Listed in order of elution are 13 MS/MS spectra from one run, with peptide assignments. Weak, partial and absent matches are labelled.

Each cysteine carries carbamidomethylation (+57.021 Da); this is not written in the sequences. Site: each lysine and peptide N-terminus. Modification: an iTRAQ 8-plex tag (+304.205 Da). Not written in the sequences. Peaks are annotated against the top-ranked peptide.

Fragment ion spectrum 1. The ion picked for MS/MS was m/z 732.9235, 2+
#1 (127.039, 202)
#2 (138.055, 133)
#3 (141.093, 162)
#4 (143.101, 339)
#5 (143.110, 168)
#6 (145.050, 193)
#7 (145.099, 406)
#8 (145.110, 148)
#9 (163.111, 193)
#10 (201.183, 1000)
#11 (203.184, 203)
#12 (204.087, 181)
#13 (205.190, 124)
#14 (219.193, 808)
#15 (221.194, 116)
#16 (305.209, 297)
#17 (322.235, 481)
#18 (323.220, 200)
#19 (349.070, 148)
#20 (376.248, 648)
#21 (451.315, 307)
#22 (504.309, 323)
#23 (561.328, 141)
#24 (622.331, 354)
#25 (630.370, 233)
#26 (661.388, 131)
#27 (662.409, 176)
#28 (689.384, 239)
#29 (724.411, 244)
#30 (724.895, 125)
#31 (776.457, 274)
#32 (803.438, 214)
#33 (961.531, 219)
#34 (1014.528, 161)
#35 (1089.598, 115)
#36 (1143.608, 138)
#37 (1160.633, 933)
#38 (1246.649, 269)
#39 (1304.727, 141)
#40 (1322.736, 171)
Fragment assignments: {"y1": 451.32, "y3": 662.41, "y5": 776.46, "y7": 961.53, "y8": 1089.60, "b1": 376.25, "b2": 504.31, "b3": 561.33, "b4": 689.38, "b6": 803.44, "b8": 1014.53, "a4": 661.39, "precursor-NH3++": 724.41, "tag ion": 305.21}
Best hit: AQGQGGPNK
Chance of being right: 0.99
Precursor mass error: +1.3 ppm
Explained intensity: 32%
Bond coverage: 6 of 8
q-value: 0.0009
Species: Penaeus vannamei
Neutral mass: 1463.832 Da

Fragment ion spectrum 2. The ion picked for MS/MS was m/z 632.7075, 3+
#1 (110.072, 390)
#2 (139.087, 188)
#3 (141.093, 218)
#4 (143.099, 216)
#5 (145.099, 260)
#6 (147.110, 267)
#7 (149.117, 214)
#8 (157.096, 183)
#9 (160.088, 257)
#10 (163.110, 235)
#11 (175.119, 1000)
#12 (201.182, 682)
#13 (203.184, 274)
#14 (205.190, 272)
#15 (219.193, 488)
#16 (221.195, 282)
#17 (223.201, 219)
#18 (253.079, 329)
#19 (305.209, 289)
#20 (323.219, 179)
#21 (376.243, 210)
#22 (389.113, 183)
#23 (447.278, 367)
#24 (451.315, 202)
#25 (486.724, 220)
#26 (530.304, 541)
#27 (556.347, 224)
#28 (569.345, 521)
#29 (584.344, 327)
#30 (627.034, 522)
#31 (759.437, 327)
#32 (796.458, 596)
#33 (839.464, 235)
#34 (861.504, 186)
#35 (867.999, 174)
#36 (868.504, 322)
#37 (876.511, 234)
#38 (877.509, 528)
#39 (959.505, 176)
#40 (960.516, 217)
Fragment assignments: {"y1": 175.12, "y7": 759.44, "b4++": 569.35, "b10++": 861.50, "precursor-NH3+++": 627.03}
Best hit: KREDLVTAAER
Chance of being right: 0.60
Other candidates: none of these, 0.40
Neutral mass: 1895.101 Da

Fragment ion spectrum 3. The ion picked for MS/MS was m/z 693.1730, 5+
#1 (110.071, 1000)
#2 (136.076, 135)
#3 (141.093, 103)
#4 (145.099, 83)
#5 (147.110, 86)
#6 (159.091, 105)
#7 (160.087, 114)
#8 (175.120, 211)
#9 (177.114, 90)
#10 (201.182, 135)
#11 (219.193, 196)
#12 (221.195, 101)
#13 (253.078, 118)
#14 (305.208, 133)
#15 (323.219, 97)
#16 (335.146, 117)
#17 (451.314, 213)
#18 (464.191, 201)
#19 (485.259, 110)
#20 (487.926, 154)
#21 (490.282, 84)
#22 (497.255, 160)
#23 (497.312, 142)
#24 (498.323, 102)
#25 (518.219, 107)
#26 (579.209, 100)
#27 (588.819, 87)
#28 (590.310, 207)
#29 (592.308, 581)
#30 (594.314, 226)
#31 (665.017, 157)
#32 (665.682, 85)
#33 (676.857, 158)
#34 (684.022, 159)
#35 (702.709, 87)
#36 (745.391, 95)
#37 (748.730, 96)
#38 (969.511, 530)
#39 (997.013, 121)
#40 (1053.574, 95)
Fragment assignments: {"y1": 175.12, "y8": 969.51, "y8++": 485.26, "b7++": 676.86, "b8++": 745.39, "b8+++": 497.26, "b12++": 997.01, "b12+++": 665.02, "b13++": 1053.57, "b13+++": 702.71, "imm(H)": 110.07, "imm(Y)": 136.08}
Best hit: GCGPEKDHVYLQLHHLPQEQLAQR
Chance of being right: 0.90
Precursor mass error: +1.1 ppm
Explained intensity: 42%
Bond coverage: 6 of 23
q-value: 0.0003
Neutral mass: 3460.829 Da

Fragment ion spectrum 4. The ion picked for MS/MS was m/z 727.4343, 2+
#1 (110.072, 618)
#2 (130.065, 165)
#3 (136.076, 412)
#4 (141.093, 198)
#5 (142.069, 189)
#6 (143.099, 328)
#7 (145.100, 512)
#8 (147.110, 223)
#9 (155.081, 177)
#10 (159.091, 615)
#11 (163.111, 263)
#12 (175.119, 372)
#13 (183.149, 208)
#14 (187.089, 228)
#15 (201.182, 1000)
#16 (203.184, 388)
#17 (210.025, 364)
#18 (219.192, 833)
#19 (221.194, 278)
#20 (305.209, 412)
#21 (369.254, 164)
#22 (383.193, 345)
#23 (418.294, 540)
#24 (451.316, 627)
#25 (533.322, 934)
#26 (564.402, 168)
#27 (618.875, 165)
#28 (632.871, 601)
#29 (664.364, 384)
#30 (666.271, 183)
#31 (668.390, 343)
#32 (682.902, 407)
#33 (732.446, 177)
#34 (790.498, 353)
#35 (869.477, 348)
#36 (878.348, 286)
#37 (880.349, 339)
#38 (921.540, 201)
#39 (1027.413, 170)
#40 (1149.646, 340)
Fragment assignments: {"y1": 451.32, "y2": 564.40, "y4": 790.50, "y5": 921.54, "b1": 418.29, "b2": 533.32, "b3": 664.36}
Best hit: IDMPEIK
Chance of being right: 0.98
Precursor mass error: +4.7 ppm
Explained intensity: 22%
Bond coverage: 5 of 6
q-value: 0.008
Species: Penaeus vannamei
Neutral mass: 1452.854 Da

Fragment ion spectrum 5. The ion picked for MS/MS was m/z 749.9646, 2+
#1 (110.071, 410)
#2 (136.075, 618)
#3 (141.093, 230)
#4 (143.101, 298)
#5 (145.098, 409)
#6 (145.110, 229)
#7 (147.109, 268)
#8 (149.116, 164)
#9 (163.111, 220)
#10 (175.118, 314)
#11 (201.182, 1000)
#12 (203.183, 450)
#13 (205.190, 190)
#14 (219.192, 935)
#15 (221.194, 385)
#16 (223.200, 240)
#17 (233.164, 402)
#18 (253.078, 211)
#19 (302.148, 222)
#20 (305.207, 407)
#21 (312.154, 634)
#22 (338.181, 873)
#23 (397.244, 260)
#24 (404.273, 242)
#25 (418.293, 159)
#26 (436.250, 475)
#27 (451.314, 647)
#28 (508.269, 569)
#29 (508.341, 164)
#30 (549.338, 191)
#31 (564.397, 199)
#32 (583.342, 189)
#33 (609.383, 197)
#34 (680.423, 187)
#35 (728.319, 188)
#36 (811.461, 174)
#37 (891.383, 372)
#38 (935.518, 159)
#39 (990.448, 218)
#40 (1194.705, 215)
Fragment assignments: {"y1": 451.31, "y2": 564.40, "b1": 436.25, "b2": 549.34, "b6": 935.52}
Best hit: MILASDIK
Chance of being right: 0.45
Other candidates: MLLASDIK, 0.45
The sequence fits with Ile and with Leu.
Neutral mass: 1497.915 Da

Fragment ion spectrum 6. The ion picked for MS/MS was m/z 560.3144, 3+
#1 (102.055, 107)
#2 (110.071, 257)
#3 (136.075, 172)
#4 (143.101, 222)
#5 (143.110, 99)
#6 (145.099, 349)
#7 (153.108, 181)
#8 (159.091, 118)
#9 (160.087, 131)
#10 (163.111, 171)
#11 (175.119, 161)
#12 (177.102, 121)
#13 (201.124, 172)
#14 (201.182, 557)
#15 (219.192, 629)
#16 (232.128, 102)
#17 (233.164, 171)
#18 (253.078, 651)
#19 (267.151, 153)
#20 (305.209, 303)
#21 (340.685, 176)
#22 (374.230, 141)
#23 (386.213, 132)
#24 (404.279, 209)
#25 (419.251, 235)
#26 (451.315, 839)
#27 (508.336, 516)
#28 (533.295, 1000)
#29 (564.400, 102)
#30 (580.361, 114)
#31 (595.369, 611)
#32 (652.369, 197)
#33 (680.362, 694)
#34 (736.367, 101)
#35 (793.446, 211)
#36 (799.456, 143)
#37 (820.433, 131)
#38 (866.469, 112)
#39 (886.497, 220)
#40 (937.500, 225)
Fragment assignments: {"y1": 451.32, "y2": 508.34, "y3": 595.37, "y5": 799.46, "y6": 886.50, "b1": 419.25, "b2": 533.30, "b3": 680.36, "b4": 793.45, "b6": 937.50, "a3": 652.37, "LS internal": 201.12, "tag ion": 305.21}
Best hit: NNFLSGFSGK
Chance of being right: 0.99
Precursor mass error: -5.1 ppm
Explained intensity: 49%
Bond coverage: 9 of 9
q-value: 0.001
Neutral mass: 1677.921 Da

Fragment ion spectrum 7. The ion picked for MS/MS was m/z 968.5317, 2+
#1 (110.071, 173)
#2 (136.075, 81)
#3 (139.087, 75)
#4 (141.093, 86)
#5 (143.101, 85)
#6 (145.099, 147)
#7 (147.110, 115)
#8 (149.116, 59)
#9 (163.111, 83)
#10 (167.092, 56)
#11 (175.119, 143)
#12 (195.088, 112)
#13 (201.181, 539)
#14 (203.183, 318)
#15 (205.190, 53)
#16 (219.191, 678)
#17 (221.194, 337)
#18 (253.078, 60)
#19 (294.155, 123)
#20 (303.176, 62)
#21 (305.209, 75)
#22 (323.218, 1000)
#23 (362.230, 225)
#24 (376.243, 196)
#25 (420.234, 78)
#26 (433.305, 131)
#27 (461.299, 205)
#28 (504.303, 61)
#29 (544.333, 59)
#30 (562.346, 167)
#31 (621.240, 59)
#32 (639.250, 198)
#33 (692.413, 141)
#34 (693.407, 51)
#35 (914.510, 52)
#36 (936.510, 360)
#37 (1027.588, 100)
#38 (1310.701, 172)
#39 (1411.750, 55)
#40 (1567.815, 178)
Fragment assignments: {"y1": 175.12, "b1": 362.23, "b2": 461.30, "b3": 562.35, "y9-CH4SO": 914.51, "y10-CH4SO": 1027.59, "y13-CH4SO": 1310.70, "y14-CH4SO": 1411.75, "b3-H2O": 544.33, "a2": 433.31}
Best hit: GVTPADIQGSLGM(ox)TLR
Chance of being right: 0.90
Precursor mass error: +4.5 ppm
Explained intensity: 19%
Bond coverage: 4 of 15
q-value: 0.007
Neutral mass: 1935.049 Da

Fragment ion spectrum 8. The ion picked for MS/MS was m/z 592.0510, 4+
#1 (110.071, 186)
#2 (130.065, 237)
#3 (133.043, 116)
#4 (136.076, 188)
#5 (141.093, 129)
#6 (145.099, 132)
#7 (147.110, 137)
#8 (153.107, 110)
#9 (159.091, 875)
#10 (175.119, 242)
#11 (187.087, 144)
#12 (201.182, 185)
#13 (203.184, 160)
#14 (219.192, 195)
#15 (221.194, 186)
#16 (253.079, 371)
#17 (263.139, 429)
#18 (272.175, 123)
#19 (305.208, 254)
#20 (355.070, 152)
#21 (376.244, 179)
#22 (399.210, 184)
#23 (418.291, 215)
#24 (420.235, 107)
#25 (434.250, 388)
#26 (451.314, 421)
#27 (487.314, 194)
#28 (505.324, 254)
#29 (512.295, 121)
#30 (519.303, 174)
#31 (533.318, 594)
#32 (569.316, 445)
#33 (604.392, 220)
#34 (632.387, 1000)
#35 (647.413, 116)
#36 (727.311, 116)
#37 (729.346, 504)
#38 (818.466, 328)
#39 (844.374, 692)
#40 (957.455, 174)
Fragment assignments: {"y1": 175.12, "y6": 727.31, "b1": 418.29, "b2": 505.32, "b3": 604.39, "b2-H2O": 487.31, "imm(H)": 110.07, "tag ion": 305.21}
Best hit: LSVFEQNQQFIDDHNAR
Chance of being right: 0.90
Precursor mass error: -0.7 ppm
Explained intensity: 15%
Bond coverage: 5 of 16
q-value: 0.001
Neutral mass: 2364.175 Da

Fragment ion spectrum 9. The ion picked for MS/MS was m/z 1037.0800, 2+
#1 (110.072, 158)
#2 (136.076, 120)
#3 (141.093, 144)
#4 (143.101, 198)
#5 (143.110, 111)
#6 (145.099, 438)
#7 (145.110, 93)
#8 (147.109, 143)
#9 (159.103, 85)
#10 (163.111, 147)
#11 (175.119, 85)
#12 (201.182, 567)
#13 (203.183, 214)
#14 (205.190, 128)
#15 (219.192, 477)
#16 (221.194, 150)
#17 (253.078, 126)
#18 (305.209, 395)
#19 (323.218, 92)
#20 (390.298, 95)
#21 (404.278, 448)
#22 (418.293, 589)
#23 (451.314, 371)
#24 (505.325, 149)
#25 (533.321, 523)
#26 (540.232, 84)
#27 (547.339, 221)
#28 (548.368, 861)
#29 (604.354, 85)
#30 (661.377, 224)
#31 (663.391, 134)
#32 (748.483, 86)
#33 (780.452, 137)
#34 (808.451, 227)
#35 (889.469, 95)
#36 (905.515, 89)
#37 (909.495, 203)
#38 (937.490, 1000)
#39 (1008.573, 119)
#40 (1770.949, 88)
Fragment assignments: {"y1": 451.31, "y2": 548.37, "y4": 748.48, "b1": 404.28, "b2": 533.32, "a2": 505.33, "tag ion": 305.21}
Best hit: VEPGAFASFDSIPK
Chance of being right: 0.90
Precursor mass error: +2.5 ppm
Explained intensity: 29%
Bond coverage: 5 of 13
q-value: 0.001
Neutral mass: 2072.145 Da

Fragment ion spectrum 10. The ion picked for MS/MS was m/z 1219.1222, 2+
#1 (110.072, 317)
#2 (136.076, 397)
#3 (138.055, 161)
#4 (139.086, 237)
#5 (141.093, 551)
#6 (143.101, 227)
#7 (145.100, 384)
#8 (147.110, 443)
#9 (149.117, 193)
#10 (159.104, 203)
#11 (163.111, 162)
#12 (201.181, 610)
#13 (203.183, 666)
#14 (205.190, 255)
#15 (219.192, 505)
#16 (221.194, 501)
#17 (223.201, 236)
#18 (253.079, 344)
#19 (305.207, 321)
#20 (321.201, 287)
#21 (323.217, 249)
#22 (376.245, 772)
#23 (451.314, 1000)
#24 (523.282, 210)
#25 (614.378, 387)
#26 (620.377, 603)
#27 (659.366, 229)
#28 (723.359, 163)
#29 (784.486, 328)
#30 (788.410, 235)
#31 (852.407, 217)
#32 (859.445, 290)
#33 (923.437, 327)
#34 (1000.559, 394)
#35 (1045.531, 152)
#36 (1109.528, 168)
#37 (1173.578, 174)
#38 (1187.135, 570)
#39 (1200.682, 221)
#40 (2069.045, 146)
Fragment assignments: {"y1": 451.31, "y2": 614.38, "y4": 784.49, "y6": 1000.56, "y8": 1200.68, "b1": 376.25, "b2": 523.28, "b4": 723.36, "b5": 852.41, "b6": 923.44, "b7": 1109.53, "b4-CH4SO": 659.37, "b5-CH4SO": 788.41, "b6-CH4SO": 859.45, "b8-CH4SO": 1173.58, "imm(Y)": 136.08}
Best hit: AM(ox)AEEAWQTVSEGLYK
Chance of being right: 0.99
Precursor mass error: -6.5 ppm
Explained intensity: 40%
Bond coverage: 11 of 15
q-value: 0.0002
Species: Penaeus vannamei
Neutral mass: 2436.230 Da

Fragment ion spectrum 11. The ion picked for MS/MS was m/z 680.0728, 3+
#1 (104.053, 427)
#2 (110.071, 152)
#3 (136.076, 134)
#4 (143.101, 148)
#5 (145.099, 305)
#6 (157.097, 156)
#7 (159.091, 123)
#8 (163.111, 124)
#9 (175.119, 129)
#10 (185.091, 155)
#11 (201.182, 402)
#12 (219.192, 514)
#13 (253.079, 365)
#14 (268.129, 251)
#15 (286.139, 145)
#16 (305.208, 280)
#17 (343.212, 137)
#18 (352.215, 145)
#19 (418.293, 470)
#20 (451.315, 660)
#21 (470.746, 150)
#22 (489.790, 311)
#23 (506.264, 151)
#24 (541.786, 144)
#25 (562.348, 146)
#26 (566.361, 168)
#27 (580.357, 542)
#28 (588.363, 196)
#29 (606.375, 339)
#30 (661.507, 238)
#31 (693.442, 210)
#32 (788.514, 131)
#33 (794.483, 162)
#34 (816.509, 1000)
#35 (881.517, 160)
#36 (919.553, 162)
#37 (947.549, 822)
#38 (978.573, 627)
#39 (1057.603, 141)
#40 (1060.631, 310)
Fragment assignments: {"y1": 451.32, "y2": 580.36, "y3": 693.44, "y4": 794.48, "y5": 881.52, "y6": 978.57, "y6++": 489.79, "b1": 418.29, "b3": 606.38, "b5": 816.51, "b6": 947.55, "b7": 1060.63, "y2-H2O": 562.35, "b3-H2O": 588.36, "a5": 788.51, "a6": 919.55, "SP-CO internal": 157.10, "SP internal": 185.09, "TSP-H2O internal": 268.13, "TSP internal": 286.14, "imm(M)": 104.05, "tag ion": 305.21}
Best hit: ITSPLMIPSTIEK
Chance of being right: 0.99
Precursor mass error: -1.9 ppm
Explained intensity: 68%
Bond coverage: 10 of 12
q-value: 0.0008
Species: Penaeus vannamei
Neutral mass: 2037.197 Da

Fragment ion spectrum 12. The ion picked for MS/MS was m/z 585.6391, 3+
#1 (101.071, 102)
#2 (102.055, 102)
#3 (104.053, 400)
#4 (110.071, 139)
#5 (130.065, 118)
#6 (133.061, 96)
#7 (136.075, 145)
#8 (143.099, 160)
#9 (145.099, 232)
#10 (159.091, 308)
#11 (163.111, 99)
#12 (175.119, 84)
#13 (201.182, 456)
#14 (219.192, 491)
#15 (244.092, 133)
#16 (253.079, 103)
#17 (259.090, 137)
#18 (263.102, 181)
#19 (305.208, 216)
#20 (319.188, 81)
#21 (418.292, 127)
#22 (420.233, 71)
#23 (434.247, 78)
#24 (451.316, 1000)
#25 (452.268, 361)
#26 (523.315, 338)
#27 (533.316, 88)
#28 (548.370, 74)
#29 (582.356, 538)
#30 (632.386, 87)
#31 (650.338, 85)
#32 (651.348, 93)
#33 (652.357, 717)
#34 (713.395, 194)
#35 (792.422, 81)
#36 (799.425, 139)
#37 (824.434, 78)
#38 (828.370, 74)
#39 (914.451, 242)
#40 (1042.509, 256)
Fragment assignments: {"y1": 451.32, "y2": 582.36, "y3": 713.40, "b2": 523.32, "b3": 652.36, "b4": 799.43, "b5": 914.45, "b6": 1042.51, "y4-NH3": 824.43, "DQ internal": 244.09, "FD internal": 263.10, "imm(Q)": 101.07, "imm(E)": 102.06, "imm(M)": 104.05}
Best hit: FAEFDQMMK
Chance of being right: 0.99
Precursor mass error: -2.2 ppm
Explained intensity: 52%
Bond coverage: 7 of 8
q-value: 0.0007
Species: Penaeus vannamei
Neutral mass: 1753.895 Da

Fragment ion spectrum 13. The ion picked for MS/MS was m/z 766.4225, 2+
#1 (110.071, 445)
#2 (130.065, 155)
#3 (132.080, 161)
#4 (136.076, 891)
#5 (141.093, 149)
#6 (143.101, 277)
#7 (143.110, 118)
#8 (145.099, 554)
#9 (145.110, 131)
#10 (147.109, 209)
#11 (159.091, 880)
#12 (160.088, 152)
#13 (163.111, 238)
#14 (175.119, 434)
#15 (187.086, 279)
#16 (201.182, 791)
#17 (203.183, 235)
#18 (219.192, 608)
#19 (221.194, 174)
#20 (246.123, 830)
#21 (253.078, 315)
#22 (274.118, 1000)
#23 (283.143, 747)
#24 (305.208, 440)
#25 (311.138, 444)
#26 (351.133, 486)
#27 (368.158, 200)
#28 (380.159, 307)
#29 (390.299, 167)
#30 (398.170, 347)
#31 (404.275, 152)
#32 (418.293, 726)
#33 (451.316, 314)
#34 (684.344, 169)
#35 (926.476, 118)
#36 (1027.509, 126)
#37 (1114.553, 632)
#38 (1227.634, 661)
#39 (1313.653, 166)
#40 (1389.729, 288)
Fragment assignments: {"y1": 175.12, "y5": 684.34, "y7": 926.48, "y8": 1027.51, "y9": 1114.55, "b1": 418.29, "a1": 390.30, "imm(Y)": 136.08}
Best hit: ISTLEQYAFR
Chance of being right: 0.99
Precursor mass error: -2.9 ppm
Explained intensity: 21%
Bond coverage: 5 of 9
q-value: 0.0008
Species: Penaeus vannamei
Neutral mass: 1530.830 Da

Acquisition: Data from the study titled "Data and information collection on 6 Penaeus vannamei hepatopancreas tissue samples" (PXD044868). The sample was prepared from Penaeus vannamei. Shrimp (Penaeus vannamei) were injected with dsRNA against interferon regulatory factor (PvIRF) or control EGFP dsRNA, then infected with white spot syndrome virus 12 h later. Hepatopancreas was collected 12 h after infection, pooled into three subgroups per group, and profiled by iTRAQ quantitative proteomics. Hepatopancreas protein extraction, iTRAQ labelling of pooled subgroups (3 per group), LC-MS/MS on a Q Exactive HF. Experimental condition: material: hepatopancreas; treatment: white spot syndrome virus infection; time: 12 h post infection. Proteolytic enzyme: trypsin. Data acquired on Q Exactive HF.